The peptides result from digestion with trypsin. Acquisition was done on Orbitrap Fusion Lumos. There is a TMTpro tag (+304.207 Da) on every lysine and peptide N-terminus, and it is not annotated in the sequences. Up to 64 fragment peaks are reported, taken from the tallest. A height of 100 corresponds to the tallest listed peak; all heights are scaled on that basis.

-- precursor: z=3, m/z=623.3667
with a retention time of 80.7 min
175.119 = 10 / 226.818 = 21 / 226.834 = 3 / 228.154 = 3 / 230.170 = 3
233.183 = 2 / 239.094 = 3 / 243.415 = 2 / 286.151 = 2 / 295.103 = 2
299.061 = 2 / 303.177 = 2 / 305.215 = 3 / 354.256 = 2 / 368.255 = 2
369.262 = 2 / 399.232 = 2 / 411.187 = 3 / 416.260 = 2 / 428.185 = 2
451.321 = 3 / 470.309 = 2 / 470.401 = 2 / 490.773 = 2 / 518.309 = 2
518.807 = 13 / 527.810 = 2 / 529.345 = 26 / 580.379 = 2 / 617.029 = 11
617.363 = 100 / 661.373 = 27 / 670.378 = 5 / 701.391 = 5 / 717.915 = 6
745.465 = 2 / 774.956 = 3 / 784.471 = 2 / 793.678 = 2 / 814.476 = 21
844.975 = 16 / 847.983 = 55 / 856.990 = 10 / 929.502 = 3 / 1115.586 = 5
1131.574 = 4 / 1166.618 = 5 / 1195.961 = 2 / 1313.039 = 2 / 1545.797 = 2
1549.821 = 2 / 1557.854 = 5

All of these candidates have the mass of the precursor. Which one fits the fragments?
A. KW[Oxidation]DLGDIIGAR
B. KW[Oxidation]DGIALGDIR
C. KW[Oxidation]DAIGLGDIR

A = KW[Oxidation]DLGDIIGAR.

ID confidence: 90%
Fragment matches:
y(1)+: 175.119
y(3)+: 303.177
y(4)+: 416.260
y(5)+: 529.345
y(7)+: 701.391
y(8)+: 814.476
y(9)+: 929.502
y(10)+: 1131.574
b(1)++: 369.262
b(3)++: 527.810
b(6)++: 670.378
y(3)-NH3+: 286.151
y(4)-NH3+: 399.232
b(3)-H2O++: 518.807
b(6)-H2O++: 661.373
b(7)-H2O++: 717.915
parent-H2O+++: 617.363
tag ion: 305.215